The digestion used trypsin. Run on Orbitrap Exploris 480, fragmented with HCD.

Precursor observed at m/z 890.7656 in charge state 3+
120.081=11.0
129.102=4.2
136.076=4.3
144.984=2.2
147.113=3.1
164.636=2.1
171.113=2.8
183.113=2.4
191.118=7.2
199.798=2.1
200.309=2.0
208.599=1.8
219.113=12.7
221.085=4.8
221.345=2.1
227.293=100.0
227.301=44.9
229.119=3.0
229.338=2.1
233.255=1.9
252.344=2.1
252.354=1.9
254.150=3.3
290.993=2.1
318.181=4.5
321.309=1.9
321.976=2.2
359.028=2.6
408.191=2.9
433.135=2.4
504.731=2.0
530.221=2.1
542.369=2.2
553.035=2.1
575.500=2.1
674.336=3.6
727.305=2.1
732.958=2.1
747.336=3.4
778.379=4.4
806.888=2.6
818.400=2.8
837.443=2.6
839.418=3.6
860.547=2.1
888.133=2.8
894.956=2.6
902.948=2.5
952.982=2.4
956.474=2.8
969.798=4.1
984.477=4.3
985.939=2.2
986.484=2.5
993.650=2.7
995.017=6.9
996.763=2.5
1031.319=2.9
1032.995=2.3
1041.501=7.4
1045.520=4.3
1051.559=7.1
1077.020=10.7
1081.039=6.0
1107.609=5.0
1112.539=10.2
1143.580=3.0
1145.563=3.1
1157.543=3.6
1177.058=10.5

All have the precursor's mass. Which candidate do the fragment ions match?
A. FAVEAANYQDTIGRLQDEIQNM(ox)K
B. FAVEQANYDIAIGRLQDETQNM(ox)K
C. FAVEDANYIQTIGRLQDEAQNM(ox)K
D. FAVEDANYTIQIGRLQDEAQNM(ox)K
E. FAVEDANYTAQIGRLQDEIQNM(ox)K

Candidate A, FAVEAANYQDTIGRLQDEIQNM(ox)K. A count of matched b and y ions gives 12 for A, 7 for B, 7 for C, 7 for D and 9 for E.

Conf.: 0.99
Peaks accounted for: y1 at 147.113, y3 at 408.191, y6 at 778.379, y11^2 at 674.336, y15^2 at 902.948, y16^2 at 984.477, y17^2 at 1041.501, y18^2 at 1077.020, y19^2 at 1112.539, y20^2 at 1177.058, b2 at 219.113, b3 at 318.181, y1-H2O at 129.102, y17-NH3^2 at 1032.995, a2 at 191.118, imm F at 120.081, imm Y at 136.076